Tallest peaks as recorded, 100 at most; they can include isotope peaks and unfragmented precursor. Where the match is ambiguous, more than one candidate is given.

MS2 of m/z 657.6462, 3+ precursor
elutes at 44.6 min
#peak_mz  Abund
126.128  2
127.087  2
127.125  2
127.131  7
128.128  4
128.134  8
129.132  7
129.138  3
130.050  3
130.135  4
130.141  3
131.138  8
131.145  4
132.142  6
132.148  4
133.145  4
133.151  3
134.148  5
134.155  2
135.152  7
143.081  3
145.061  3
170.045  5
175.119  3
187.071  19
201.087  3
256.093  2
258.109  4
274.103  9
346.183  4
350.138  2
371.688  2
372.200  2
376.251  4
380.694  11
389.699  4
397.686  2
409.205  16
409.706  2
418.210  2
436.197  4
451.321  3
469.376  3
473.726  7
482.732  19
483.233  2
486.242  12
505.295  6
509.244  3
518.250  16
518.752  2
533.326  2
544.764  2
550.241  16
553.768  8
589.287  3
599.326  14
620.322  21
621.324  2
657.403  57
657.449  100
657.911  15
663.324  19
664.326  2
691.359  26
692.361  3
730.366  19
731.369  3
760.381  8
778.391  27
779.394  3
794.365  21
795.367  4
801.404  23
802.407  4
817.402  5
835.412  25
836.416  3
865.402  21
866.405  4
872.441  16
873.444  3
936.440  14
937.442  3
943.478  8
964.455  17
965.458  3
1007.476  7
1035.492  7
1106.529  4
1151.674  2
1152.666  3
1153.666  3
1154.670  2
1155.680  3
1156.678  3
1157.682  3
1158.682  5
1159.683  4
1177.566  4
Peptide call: [TMTpro]-AEDASGEAAAMLNNM[Oxidation]R (very strong, 99%)
Matched intensity: 62% | Bond coverage: 14 of 15 | Source protein: Solute carrier family 12 member 5 (Slc12a5, Q91V14) | Measured neutral mass: 1969.917 Da | Order not fixed by the main ion series: N14-M15
Assigned peaks: 175.119 (y1) | 436.197 (y3) | 550.241 (y4) | 663.324 (y5) | 794.365 (y6) | 397.686 (y6^2+) | 865.402 (y7) | 936.440 (y8) | 1007.476 (y9) | 376.251 (b1) | 505.295 (b2) | 620.322 (b3) | 691.359 (b4) | 778.391 (b5) | 835.412 (b6) | 964.455 (b7) | 1035.492 (b8) | 1106.529 (b9) | 1177.566 (b10) | 372.200 (y3-CH4SO) | 486.242 (y4-CH4SO) | 599.326 (y5-CH4SO) | 730.366 (y6-CH4SO) | 801.404 (y7-CH4SO) | 872.441 (y8-CH4SO) | 943.478 (y9-CH4SO) | 760.381 (b5-H2O) | 817.402 (b6-H2O) | 143.081 (int(AA)) | 145.061 (int(SG)) | 187.071 (int(DA)) | 201.087 (int(EA)) | 256.093 (int(DAS-H2O)) | 258.109 (int(GEA)) | 274.103 (int(DAS)) | 126.128 (reporter ion) | 127.125 (reporter ion) | 127.131 (reporter ion) | 128.128 (reporter ion) | 128.134 (reporter ion) | 129.132 (reporter ion) | 129.138 (reporter ion) | 130.135 (reporter ion) | 130.141 (reporter ion) | 131.138 (reporter ion) | 131.145 (reporter ion) | 132.142 (reporter ion) | 132.148 (reporter ion) | 133.145 (reporter ion) | 133.151 (reporter ion) | 134.148 (reporter ion) | 134.155 (reporter ion) | 135.152 (reporter ion) | 621.324 (b3 M+1) | 664.326 (y5 M+1) | 692.361 (b4 M+1) | 731.369 (y6-CH4SO M+1) | 779.394 (b5 M+1) | 795.367 (y6 M+1) | 802.407 (y7-CH4SO M+1) | 836.416 (b6 M+1) | 866.405 (y7 M+1) | 873.444 (y8-CH4SO M+1) | 937.442 (y8 M+1) | 965.458 (b7 M+1)

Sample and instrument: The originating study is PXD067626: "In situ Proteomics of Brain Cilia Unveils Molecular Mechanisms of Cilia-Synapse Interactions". Sample from Mus musculus. Digest: trypsin. MS/MS fragmentation: HCD.